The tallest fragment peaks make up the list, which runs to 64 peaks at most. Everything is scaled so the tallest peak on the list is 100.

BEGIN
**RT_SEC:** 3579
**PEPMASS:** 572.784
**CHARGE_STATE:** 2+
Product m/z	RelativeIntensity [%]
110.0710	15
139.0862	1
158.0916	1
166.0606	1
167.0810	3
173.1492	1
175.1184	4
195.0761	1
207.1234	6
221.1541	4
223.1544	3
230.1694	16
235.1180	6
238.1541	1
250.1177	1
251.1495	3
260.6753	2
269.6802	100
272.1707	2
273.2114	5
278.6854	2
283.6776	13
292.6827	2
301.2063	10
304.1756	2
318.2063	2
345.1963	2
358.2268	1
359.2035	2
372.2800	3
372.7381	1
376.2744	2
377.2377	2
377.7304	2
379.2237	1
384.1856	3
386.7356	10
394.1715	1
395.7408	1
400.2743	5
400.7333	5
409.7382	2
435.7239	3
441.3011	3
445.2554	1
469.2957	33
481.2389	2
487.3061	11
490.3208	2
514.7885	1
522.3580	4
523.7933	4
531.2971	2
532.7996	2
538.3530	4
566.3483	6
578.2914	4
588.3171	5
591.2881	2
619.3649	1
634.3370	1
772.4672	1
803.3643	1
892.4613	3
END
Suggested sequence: [TMT6plex]-AVS[Phospho]PPHLD, high
Modified residues: a TMT 6/10/11-plex tag on the N-terminus and phosphorylation on S3
Elemental formula: C45[13C]4H79N11[15N]O17P
Share of listed intensity explained: 32%
Backbone bonds with an ion: 5 of 7
Neutral mass: 1143.553 Da
Explained peaks:
110.0710 Imm-H
230.1694 cleaved tag
273.2114 a1
301.2063 b1
372.2800 a2
384.1856 y3
400.2743 b2
400.7333 b6-H3PO4(2+)
445.2554 internal-PPHL
469.2957 b3-H3PO4
481.2389 y4
523.7933 p-H3PO4(2+)
566.3483 b4-H3PO4
578.2914 y5

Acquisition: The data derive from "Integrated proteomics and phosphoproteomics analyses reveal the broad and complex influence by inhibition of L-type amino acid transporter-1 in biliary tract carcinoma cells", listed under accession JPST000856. Taxonomy: Homo sapiens. Recorded for this sample: strain: HuCCT1; material: biliary tract cancer cells; extract: IMAC phosphopeptide enrichment. The enzyme used for digestion was trypsin. Instrument | Q Exactive.